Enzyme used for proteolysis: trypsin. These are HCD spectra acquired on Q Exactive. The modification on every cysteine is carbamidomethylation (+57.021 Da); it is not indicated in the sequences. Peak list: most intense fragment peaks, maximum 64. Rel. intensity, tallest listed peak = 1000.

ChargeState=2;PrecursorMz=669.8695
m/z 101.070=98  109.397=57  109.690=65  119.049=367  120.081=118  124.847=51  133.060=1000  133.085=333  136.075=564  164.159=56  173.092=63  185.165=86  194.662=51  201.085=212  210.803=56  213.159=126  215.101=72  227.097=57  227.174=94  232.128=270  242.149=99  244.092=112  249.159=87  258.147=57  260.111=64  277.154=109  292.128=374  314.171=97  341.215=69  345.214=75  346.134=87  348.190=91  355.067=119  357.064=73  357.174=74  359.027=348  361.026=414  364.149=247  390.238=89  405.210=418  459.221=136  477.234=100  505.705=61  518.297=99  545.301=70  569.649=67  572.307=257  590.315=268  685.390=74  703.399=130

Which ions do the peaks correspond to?
imm(Q) (101.07) | y1 (133.06) | imm(Y) (136.08) | a2 (173.09) | LV-CO internal (185.17) | b2 (201.09) | LV internal (213.16) | y2-NH3 (215.10) | LL internal (227.17) | y2 (232.13) | QL internal (242.15) | YL-CO internal (249.16) | YL internal (277.15) | YQ internal (292.13) | QLV internal (341.22) | y3 (345.21) | b3-H2O (346.13) | AYL internal (348.19) | b3 (364.15) | YLL internal (390.24) | LYQ internal (405.21) | b4-H2O (459.22) | b4 (477.23) | LLYQ internal (518.30) | b5-H2O (572.31) | b5 (590.32) | b6-H2O (685.39) | b6 (703.40)

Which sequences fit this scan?
EAYLLLYQLVN - almost certain, 99%

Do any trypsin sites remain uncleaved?
None.

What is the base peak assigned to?
At m/z 133.060: y1, corresponding to the last residue (N), charge 1+.

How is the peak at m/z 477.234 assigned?
Ion: b4. m/z: 477.234. Corresponds to the first 4 residues (EAYL), charge 1+.

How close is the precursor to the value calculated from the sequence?
Theoretical m/z = 669.8688, thus error = +1.0 ppm.